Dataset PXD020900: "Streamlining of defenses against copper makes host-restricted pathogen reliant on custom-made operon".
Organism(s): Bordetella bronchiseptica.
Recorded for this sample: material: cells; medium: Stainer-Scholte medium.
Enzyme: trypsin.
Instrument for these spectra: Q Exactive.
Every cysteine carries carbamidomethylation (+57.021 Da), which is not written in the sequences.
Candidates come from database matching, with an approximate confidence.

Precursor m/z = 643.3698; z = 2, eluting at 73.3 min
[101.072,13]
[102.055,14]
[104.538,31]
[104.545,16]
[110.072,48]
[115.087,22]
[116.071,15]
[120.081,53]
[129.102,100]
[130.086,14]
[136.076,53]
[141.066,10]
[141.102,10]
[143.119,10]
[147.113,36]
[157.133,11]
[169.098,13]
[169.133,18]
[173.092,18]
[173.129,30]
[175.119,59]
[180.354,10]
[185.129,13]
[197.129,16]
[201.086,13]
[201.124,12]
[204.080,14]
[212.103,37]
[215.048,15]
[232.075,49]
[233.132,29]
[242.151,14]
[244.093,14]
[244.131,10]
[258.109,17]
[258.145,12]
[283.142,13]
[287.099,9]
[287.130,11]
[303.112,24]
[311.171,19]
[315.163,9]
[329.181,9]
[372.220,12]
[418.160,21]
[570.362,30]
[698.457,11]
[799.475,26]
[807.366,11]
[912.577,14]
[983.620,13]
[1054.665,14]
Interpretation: ACAATLKPVNIK
Estimated probability: 99%
Mods: only the fixed ones
Chemical formula: C56H100N16O16S
Precursor mass error: +2.1 ppm
Intensity explained: 27%
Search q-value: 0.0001
Taxon: Bordetella bronchiseptica
Precursor neutral mass: 1284.725 Da
Ions assigned:
[101.072,13] = unassigned
[102.055,14] = unassigned
[104.538,31] = unassigned
[104.545,16] = unassigned
[110.072,48] = unassigned
[115.087,22] = unassigned
[116.071,15] = unassigned
[120.081,53] = unassigned
[129.102,100] = y1-H2O
[130.086,14] = y1-NH3
[136.076,53] = unassigned
[141.066,10] = unassigned
[141.102,10] = unassigned
[143.119,10] = unassigned
[147.113,36] = y1
[157.133,11] = unassigned
[169.098,13] = unassigned
[169.133,18] = unassigned
[173.092,18] = unassigned
[173.129,30] = unassigned
[175.119,59] = unassigned
[180.354,10] = unassigned
[185.129,13] = unassigned
[197.129,16] = unassigned
[201.086,13] = unassigned
[201.124,12] = unassigned
[204.080,14] = a2
[212.103,37] = unassigned
[215.048,15] = unassigned
[232.075,49] = b2
[233.132,29] = unassigned
[242.151,14] = unassigned
[244.093,14] = unassigned
[244.131,10] = unassigned
[258.109,17] = unassigned
[258.145,12] = unassigned
[283.142,13] = unassigned
[287.099,9] = unassigned
[287.130,11] = unassigned
[303.112,24] = b3
[311.171,19] = unassigned
[315.163,9] = unassigned
[329.181,9] = unassigned
[372.220,12] = unassigned
[418.160,21] = unassigned
[570.362,30] = y5
[698.457,11] = y6
[799.475,26] = unassigned
[807.366,11] = unassigned
[912.577,14] = unassigned
[983.620,13] = y9
[1054.665,14] = y10